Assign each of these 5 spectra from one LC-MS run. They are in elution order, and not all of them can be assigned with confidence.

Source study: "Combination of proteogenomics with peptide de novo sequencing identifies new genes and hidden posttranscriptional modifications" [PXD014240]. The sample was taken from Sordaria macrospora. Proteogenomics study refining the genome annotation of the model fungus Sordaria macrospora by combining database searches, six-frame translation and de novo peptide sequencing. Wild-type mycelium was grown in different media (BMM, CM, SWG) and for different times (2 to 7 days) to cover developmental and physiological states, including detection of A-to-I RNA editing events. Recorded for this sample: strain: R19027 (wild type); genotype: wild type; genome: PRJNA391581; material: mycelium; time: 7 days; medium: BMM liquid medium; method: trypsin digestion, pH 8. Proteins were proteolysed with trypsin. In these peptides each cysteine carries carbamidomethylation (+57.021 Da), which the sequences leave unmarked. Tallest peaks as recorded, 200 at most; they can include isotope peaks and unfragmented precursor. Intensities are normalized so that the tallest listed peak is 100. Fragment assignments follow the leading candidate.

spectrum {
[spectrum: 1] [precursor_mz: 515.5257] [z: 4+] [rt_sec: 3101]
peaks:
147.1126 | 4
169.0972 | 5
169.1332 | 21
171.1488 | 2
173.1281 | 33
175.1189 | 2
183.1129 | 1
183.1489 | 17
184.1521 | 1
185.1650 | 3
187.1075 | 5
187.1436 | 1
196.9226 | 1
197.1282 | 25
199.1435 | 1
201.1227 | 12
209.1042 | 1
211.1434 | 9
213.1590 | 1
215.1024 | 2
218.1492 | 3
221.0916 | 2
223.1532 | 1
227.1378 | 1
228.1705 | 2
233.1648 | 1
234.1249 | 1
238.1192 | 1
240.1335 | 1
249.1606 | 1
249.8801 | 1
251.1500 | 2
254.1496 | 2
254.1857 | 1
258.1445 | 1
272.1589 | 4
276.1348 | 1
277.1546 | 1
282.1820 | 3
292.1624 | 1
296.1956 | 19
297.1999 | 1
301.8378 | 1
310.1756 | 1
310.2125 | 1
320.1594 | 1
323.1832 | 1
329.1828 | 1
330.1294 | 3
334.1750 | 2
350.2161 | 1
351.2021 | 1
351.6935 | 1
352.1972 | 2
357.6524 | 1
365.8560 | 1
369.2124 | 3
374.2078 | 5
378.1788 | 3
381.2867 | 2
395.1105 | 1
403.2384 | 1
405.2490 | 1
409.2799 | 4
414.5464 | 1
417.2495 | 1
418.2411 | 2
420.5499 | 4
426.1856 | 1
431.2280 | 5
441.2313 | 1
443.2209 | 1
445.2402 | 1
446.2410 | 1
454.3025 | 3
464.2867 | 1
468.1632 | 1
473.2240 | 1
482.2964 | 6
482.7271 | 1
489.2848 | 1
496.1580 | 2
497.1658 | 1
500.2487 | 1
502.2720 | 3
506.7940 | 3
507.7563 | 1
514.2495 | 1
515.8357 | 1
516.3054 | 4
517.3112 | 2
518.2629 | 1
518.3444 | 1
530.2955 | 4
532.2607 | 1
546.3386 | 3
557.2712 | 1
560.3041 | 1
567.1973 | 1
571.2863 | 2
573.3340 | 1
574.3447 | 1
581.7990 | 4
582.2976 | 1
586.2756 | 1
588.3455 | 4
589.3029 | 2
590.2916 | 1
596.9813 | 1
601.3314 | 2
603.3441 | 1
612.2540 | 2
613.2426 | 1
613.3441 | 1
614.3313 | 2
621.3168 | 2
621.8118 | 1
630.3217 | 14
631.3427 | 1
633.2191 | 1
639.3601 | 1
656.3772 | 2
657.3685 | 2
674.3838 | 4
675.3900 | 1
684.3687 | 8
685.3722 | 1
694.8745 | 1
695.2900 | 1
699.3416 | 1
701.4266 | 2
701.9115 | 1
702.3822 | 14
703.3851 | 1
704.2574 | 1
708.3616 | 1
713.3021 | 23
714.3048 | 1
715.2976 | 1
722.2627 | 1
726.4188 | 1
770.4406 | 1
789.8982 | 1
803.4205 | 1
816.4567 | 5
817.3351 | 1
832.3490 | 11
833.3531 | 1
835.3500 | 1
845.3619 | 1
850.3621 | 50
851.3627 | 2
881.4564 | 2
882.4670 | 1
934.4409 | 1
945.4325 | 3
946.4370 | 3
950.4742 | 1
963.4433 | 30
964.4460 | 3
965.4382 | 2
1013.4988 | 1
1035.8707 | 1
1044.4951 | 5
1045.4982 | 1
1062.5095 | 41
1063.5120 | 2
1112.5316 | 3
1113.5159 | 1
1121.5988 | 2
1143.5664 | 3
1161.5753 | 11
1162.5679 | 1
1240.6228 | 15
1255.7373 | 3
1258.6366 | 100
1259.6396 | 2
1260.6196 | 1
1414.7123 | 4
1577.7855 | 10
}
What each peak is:
- y1+ +K, 147.1126
- y2+ +A, 218.1492
- y3+ +C, 378.1788
- y5+ +D[Dehydrated]H, 612.2540
- y6+ +T, 713.3021
- y7+ +H, 850.3621
- y8+ +L, 963.4433
- y9+ +V, 1062.5095
- y10+ +V, 1161.5753
- y11+ +P, 1258.6366
- y13+ +GV, 1414.7123
- y14+ +Y, 1577.7855
- b2+ +SI, 201.1227
- b3+ +A, 272.1589
- b4+ +P, 369.2124
- b5+ +I, 482.2964
- b7+ +YG, 702.3822
- y6-H2O+, 695.2900
- y7-H2O+, 832.3490
- y8-H2O+, 945.4325
- y8-H2O++, 473.2240
- y9-H2O+, 1044.4951
- y10-H2O+, 1143.5664
- y11-H2O+, 1240.6228
- b2-H2O+, 183.1129
- b3-H2O+, 254.1496
- b4-H2O+, 351.2021
- b5-H2O+, 464.2867
- b7-H2O+, 684.3687
- a2+, 173.1281
- a5+, 454.3025
- a7+, 674.3838
- internal AP, 169.0972
- internal VP-CO, 169.1332
- internal VV-CO, 171.1488
- internal PI-CO, 183.1489
- internal VL-CO, 185.1650
- internal VP, 197.1282
- internal VV, 199.1435
- internal PI, 211.1434
- internal VL, 213.1590
- internal YG, 221.0916
- internal LH-CO, 223.1532
- internal IY-CO, 249.1606
- internal LH, 251.1500
- internal IY, 277.1546
- internal IAP, 282.1820
- internal VPV, 296.1956
- internal YGV, 320.1594
- internal IYG, 334.1750
- internal VLH, 350.2161
- internal LHT, 352.1972
- internal PIY, 374.2078
- internal D[Dehydrated]HC, 395.1105
- internal PVVL, 409.2799
- internal PIYG, 431.2280
- internal APIY, 445.2402
- internal TD[Dehydrated]HC, 496.1580
- internal PIYGV, 530.2955
- internal PVVLH, 546.3386
- internal PI-CO M+1, 184.1521
- internal VPV M+1, 297.1999
- internal APIY M+1, 446.2410
- internal TD[Dehydrated]HC M+1, 497.1658
- a7+ M+1, 675.3900
- b7-H2O+ M+1, 685.3722
- b7+ M+1, 703.3851
- y6+ M+1, 714.3048
- y7-H2O+ M+1, 833.3531
- y7+ M+1, 851.3627
- y8-H2O+ M+1, 946.4370
- y8+ M+1, 964.4460
- y9-H2O+ M+1, 1045.4982
- y9+ M+1, 1063.5120
- y11+ M+1, 1259.6396
What it could be: {"SIAPIYGVPVVLHTD[Dehydrated]HCAK": "good, 85%"}
Modifications: dehydration on D15
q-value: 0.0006
Protein match: Fructose-bisphosphate aldolase (SMACR_08213, A0A8S8ZDL3)
Residues: 98-116

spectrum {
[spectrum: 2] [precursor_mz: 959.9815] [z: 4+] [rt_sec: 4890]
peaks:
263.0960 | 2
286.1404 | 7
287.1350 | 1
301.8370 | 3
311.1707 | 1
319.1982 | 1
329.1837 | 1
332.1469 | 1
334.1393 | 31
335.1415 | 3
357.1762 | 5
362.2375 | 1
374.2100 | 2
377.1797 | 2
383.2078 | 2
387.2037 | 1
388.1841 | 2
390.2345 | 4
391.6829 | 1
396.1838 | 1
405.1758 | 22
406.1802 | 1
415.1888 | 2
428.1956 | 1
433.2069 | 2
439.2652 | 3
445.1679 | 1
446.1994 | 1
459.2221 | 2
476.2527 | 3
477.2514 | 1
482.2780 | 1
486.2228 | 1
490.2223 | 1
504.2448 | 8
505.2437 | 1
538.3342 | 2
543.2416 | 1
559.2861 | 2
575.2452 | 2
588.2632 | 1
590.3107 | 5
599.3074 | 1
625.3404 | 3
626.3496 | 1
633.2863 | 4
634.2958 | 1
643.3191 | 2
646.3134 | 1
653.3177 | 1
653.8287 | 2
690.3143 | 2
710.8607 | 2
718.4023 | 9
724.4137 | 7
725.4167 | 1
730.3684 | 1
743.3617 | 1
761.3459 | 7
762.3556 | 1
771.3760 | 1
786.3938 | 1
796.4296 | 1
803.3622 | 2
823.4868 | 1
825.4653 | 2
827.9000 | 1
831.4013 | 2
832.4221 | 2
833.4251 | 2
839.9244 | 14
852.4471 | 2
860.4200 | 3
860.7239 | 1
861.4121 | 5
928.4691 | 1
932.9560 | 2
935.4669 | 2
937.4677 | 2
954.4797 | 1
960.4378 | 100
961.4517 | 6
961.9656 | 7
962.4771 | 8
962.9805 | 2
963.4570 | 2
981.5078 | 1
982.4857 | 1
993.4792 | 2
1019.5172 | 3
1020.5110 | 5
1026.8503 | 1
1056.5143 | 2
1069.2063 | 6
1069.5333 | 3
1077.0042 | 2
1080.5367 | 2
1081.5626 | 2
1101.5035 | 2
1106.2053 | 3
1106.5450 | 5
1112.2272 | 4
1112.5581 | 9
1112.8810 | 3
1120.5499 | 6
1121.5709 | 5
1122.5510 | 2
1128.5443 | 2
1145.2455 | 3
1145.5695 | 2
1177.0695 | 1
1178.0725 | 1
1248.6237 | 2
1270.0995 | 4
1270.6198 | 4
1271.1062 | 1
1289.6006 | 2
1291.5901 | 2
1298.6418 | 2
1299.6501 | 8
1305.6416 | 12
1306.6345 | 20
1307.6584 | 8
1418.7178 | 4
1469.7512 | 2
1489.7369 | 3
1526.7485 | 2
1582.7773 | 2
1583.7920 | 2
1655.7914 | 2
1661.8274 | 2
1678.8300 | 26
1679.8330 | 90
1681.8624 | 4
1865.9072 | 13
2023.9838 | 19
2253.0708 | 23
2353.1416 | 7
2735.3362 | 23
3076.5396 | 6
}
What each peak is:
- y3+ +TAK, 319.1982
- y4+ +A, 390.2345
- y6+ +AE, 590.3107
- y7+ +K, 718.4023
- y9+ +WD, 1019.5172
- y10+ +T, 1120.5499
- y11+ +Q, 1248.6237
- y12+ +G, 1305.6416
- y12++, 653.3177
- y13+ +I, 1418.7178
- y15+ +PY, 1678.8300
- y15++, 839.9244
- y16++ +W, 932.9560
- y20+, 2253.0708
- b3+ +AFD, 334.1393
- b4+ +A, 405.1758
- b5+ +V, 504.2448
- b6+ +E, 633.2863
- b7+ +G, 690.3143
- b8+ +A, 761.3459
- b9+ +V, 860.4200
- y15-NH3+, 1661.8274
- y15-NH3++, 831.4013
- a4+, 377.1797
- a5+, 476.2527
- a9+, 832.4221
- internal DAV, 286.1404
- internal GQT, 287.1350
- internal KAE-H2O, 311.1707
- internal KAE, 329.1837
- internal TET, 332.1469
- internal AVEG, 357.1762
- internal PYI, 374.2100
- internal PVW, 383.2078
- internal WVT, 387.2037
- internal FDAV, 433.2069
- internal PVWV, 482.2780
- internal PYIGQ, 559.2861
- b3+ M+1, 335.1415
- b4+ M+1, 406.1802
- a5+ M+1, 477.2514
- b5+ M+1, 505.2437
- b8+ M+1, 762.3556
- a9+ M+1, 833.4251
- y12+ M+1, 1306.6345
- y15+ M+1, 1679.8330
What it could be: {"AFDAVEGAVGGKPVWVTETGWPYIGQTWDKAEATAK at M+1": "fair, 65%"}

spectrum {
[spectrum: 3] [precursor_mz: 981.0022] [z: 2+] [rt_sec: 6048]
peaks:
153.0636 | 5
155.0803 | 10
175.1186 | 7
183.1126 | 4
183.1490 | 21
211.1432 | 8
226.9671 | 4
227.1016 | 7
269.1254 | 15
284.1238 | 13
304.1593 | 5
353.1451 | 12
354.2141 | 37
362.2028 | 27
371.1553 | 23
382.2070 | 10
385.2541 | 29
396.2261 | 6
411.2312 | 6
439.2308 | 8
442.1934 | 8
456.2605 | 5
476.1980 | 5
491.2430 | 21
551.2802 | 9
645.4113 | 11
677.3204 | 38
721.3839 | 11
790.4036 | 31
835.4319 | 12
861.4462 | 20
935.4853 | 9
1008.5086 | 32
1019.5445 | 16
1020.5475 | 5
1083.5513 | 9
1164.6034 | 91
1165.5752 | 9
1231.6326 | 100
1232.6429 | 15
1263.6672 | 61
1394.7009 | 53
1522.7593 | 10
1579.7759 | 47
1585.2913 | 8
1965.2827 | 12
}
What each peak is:
- y4+, 362.2028
- y5+ +E, 491.2430
- y6+ +W, 677.3204
- y7+ +L, 790.4036
- y8+ +A, 861.4462
- y9+ +F, 1008.5086
- y11+ +GV, 1164.6034
- y12+ +V, 1263.6672
- y13+ +M, 1394.7009
- y14+ +Q, 1522.7593
- y15+ +G, 1579.7759
- b4+, 269.1254
- b5+ +I, 382.2070
- b6+ +G, 439.2308
- b11-H2O+, 935.4853
- a5+, 354.2141
- a6+, 411.2312
- internal GP, 155.0803
- internal PI-CO, 183.1490
- internal PI, 211.1432
What it could be: {"GGGPIGQMVGVFALWEGASK": "firm, 99%"}
Modifications: none
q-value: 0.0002
Protein match: Alcohol dehydrogenase-like N-terminal domain-containing protein (SMACR_05859, A0A8S8ZFX1)
Residues: 231-250
Cleavage: one end was not made by the enzyme

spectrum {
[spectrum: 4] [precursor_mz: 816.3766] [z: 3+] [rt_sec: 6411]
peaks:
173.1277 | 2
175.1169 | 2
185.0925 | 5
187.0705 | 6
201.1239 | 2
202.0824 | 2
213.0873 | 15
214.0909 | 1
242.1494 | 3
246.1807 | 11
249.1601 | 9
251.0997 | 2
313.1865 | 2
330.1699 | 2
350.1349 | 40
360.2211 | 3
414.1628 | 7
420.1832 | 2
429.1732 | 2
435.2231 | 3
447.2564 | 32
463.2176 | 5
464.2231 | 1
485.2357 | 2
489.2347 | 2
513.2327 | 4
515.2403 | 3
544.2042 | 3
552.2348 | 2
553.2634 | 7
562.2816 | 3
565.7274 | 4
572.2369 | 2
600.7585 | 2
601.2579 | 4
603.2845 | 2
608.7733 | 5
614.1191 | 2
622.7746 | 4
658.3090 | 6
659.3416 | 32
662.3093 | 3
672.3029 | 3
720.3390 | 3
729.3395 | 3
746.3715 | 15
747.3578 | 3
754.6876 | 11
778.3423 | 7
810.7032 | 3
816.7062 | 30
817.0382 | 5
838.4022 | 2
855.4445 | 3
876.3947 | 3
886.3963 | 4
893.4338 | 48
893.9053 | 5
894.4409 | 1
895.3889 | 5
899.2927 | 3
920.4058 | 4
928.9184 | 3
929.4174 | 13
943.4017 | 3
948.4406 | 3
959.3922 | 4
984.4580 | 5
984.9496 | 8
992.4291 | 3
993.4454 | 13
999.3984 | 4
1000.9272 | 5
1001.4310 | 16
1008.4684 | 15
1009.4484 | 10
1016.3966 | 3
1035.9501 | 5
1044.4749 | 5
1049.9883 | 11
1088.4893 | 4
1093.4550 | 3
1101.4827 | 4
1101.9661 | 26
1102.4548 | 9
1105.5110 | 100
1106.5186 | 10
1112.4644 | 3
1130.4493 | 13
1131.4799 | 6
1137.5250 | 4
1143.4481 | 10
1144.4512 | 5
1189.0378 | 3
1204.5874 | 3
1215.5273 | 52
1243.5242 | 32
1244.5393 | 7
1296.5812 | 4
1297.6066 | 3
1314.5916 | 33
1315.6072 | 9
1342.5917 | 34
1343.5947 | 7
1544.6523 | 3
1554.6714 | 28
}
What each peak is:
- y2+ +VK, 246.1807
- y3+ +N, 360.2211
- y4+ +S, 447.2564
- y5+ +D, 562.2816
- y6+ +P, 659.3416
- y6++, 330.1699
- y7+ +S, 746.3715
- y8+ +F, 893.4338
- y9+ +D, 1008.4684
- y10+ +P, 1105.5110
- y10++, 553.2634
- y11+ +V, 1204.5874
- y17++, 928.9184
- b2+ +AD, 187.0705
- b3+ +Y, 350.1349
- b4+ +L, 463.2176
- b6+ +QA, 662.3093
- b9+ +LE[Cation:Ca]G, 999.3984
- b10+ +M, 1130.4493
- b11+ +I, 1243.5242
- b12+ +V, 1342.5917
- b14+ +PD, 1554.6714
- y7-NH3+, 729.3395
- y8-NH3+, 876.3947
- y10-NH3+, 1088.4893
- y17-NH3++, 920.4058
- y18-NH3++, 984.4580
- a4+, 435.2231
- a10+, 1102.4548
- precursor-NH3+++, 810.7032
- internal SP, 185.0925
- internal SN, 202.0824
- internal PD, 213.0873
- internal LQ, 242.1494
- internal LQA, 313.1865
- internal PDSN, 414.1628
- internal PDSNV, 513.2327
- internal PD M+1, 214.0909
- b4+ M+1, 464.2231
- y8+ M+1, 894.4409
- y10+ M+1, 1106.5186
- b12+ M+1, 1343.5947
What it could be: {"ADYLQALEGMIVPDFSPDSNVK, carrying a calcium ion in place of two protons (+37.947 Da) at an undetermined site": "good, 90%"}
Protein match: Ubiquitin-activating enzyme E1 1 (SMACR_01774, A0A8S9A3E3)
Residues: 762-783

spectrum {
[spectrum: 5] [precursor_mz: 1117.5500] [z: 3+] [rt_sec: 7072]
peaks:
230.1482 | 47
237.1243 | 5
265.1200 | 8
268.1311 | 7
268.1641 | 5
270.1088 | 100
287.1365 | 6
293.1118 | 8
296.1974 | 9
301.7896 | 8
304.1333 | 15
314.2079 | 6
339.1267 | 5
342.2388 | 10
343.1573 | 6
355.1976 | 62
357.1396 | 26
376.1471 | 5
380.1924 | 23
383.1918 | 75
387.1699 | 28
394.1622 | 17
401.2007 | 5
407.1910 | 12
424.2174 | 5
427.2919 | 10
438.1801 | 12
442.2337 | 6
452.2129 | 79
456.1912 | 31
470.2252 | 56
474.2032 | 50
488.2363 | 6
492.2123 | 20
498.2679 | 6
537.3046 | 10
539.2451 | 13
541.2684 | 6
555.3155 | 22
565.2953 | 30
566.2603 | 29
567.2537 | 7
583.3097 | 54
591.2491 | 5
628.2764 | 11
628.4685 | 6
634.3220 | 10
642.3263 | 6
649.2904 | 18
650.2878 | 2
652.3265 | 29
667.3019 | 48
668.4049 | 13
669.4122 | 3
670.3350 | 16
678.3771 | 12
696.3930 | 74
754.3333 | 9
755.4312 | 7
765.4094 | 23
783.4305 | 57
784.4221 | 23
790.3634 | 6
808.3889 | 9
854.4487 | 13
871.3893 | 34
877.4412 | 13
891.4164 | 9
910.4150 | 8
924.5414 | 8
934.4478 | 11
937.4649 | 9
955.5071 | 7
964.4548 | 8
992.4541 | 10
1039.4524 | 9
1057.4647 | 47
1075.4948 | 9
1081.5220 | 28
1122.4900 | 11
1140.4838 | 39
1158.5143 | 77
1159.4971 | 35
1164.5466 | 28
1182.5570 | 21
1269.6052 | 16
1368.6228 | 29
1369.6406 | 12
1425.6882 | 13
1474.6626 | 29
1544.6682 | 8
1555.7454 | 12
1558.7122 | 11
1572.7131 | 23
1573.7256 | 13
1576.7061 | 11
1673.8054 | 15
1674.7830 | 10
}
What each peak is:
- y3+ +IPI, 342.2388
- y9+, 924.5414
- b3+ +AMT, 304.1333
- b5+ +TS, 492.2123
- b9+, 871.3893
- b11+ +GE, 1057.4647
- b12+ +T, 1158.5143
- b15+ +PLG, 1425.6882
- b16+ +F, 1572.7131
- b17+ +T, 1673.8054
- b4-H2O+, 387.1699
- b5-H2O+, 474.2032
- b7-H2O+, 628.2764
- b10-H2O+, 910.4150
- b11-H2O+, 1039.4524
- b12-H2O+, 1140.4838
- internal PLG, 268.1641
- internal PGD, 270.1088
- internal ISL-H2O, 296.1974
- internal ISL, 314.2079
- internal SPGD, 357.1396
- internal PGPQ, 380.1924
- internal PGDI, 383.1918
- internal TYE, 394.1622
- internal ISLI, 427.2919
- internal PGDIS, 470.2252
- internal PGPQGE, 566.2603
- internal PGDISL, 583.3097
- b16+ M+1, 1573.7256
What it could be: {"AMTTSPGPQGETPLGFTYETTTASPGDISLIPI": "good, 90%"}
Modifications: none
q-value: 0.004
Protein match: uracil phosphoribosyltransferase (SMACR_00078, A0A8S8ZHV5)
Residues: 52-84
Cleavage: one end was not made by the enzyme